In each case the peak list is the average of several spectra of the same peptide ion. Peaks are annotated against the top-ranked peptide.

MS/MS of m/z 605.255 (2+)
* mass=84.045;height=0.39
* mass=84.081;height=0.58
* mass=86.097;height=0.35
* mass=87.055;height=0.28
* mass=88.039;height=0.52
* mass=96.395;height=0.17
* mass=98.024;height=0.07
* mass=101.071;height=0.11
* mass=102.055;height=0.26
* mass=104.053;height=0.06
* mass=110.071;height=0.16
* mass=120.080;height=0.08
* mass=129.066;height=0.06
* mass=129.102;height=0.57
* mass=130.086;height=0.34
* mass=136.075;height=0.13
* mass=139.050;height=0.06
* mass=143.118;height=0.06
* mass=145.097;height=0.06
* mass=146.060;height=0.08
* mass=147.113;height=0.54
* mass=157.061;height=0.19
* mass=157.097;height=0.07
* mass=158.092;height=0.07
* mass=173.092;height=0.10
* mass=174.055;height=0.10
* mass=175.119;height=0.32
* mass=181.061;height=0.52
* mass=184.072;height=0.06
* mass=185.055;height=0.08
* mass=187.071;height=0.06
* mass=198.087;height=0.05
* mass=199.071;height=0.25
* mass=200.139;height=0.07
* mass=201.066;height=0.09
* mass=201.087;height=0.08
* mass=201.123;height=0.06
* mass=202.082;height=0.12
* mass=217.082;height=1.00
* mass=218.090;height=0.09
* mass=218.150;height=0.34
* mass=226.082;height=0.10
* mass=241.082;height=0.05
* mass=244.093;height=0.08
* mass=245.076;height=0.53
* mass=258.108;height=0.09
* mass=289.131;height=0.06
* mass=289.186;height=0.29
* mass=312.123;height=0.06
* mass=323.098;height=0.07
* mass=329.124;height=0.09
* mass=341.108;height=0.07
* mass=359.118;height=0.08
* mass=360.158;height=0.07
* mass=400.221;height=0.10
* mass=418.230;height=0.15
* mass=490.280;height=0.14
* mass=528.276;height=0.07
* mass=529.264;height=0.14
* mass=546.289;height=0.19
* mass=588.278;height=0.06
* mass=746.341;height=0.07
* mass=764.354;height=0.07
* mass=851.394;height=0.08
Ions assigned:
  84.045 imm. E-H2O
  84.081 imm. K-NH3
  87.055 imm. N
  88.039 a1
  101.071 imm. Q
  102.055 imm. E
  129.102 y1-H2O
  130.086 y1-NH3
  147.113 y1
  173.092 internal EA-CO
  184.072 internal NS-H2O
  200.139 y2-H2O
  201.087 internal EA
  201.123 y2-NH3
  202.082 internal NS
  217.082 a2
  218.150 y2
  226.082 internal EN-H2O
  244.093 internal EN
  245.076 b2
  258.108 internal QE
  289.186 y3
  341.108 b3-H2O
  359.118 b3
  400.221 y4-H2O
  418.230 y4
  528.276 y5-H2O
  529.264 y5-NH3
  546.289 y5
  746.341 y6-H2O
  764.354 y6
  851.394 y7
Top candidate: DENSW[Dioxidation]QEAAK (almost certain, 99%)
Molecular formula: C49H72N14O22
Theoretical neutral mass: 1208.4946 Da
Matched intensity: 66%
Cleavages seen: 8 of 9

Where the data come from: The sample originates from Escherichia coli. Fragmentation used: HCD.